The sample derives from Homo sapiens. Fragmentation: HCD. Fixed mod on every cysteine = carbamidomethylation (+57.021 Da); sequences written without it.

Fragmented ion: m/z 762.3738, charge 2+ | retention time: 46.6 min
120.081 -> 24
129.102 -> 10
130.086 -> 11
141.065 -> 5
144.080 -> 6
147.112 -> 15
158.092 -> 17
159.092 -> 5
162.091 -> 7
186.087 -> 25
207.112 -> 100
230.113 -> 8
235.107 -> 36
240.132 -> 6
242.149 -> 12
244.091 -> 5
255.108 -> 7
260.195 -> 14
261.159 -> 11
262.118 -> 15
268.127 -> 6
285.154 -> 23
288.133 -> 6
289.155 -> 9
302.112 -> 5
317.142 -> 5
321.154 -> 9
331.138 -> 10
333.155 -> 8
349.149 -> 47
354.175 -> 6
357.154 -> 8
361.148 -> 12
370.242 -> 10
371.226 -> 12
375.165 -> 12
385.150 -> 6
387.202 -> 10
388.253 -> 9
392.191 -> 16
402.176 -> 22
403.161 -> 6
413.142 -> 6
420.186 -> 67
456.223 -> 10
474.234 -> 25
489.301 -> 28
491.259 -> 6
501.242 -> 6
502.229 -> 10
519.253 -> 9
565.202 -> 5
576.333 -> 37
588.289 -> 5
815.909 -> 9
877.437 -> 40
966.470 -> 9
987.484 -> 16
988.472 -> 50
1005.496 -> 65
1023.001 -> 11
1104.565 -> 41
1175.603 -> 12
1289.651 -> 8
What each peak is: 147.112 = y1 +K, 260.195 = y2 +I, 388.253 = y3 +Q, 489.301 = y4 +T, 576.333 = y5 +S, 877.437 = y7 +DW, 1005.496 = y8 +Q, 1104.565 = y9 +V, 1175.603 = y10 +A, 1289.651 = y11 +N, 235.107 = b2 +SF, 349.149 = b3 +N, 420.186 = b4 +A, 519.253 = b5 +V, 129.102 = y1-H2O, 130.086 = y1-NH3, 370.242 = y3-H2O, 371.226 = y3-NH3, 987.484 = y8-H2O, 988.472 = y8-NH3, 331.138 = b3-H2O, 402.176 = b4-H2O, 403.161 = b4-NH3, 501.242 = b5-H2O, 502.229 = b5-NH3, 207.112 = a2, 321.154 = a3, 392.191 = a4, 491.259 = a5, 158.092 = int(NA-CO), 186.087 = int(NA), 230.113 = int(TQ), 242.149 = int(QI), 244.091 = int(QD), 262.118 = int(FN), 285.154 = int(NAV), 302.112 = int(DW), 317.142 = int(STQ), 333.155 = int(FNA), 357.154 = int(WST-H2O), 375.165 = int(WST), 120.081 = imm. F, 159.092 = imm. W
Rank 1: SFNAVQDWSTQIK [99%]
Monoisotopic mass: 1522.7416 Da | Error: -5.6 ppm | Bonds covered: 10 of 12 | Measured neutral mass: 1522.733 Da | Stretches of unproven order: S1-F2, D7-W8